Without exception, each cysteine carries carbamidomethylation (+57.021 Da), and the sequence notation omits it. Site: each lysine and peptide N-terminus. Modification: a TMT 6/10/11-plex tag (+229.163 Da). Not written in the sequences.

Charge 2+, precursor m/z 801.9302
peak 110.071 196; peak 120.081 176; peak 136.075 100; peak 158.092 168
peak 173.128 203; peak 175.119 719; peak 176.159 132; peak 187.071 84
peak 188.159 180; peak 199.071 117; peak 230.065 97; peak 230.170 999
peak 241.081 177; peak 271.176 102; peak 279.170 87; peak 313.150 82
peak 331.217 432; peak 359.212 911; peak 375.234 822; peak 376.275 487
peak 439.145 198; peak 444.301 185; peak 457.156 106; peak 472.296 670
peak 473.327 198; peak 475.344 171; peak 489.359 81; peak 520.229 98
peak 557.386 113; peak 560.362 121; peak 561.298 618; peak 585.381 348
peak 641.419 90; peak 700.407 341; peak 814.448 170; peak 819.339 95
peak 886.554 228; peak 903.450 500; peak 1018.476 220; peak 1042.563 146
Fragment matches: 158.092 y1-NH3, 175.119 y1, 187.071 int(DA), 230.170 cleaved tag, 271.176 y2-NH3, 331.217 a1, 359.212 b1, 375.234 y3, 444.301 a2, 472.296 b2, 557.386 a3, 561.298 y5, 585.381 b3, 700.407 b4, 814.448 b5, 903.450 y8, 1018.476 y9, 1042.563 b7
Best candidate: ELIN(deam)NLDADSLR
Certainty: confident, 99%
Mods: deamidation on N4
Elemental formula: C65[13C]4H116N17[15N]O25
Calculated monoisotopic mass: 1601.8464 Da
Backbone bonds with an ion: 8 of 11
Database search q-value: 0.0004
From protein: S1 RNA-binding domain-containing protein 1 (SRBD1, Q8N5C6)
Position in protein: 251-262
Neutral mass: 1601.846 Da
Residues the ladder does not order: L6-D7, A8-D9, S10-L11

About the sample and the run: Organism(s): Homo sapiens. Sample conditions: strain: KKU-213; material: biliary tract cancer cells; extract: whole proteome. Digestion protease: trypsin. Spectrometer: Q Exactive.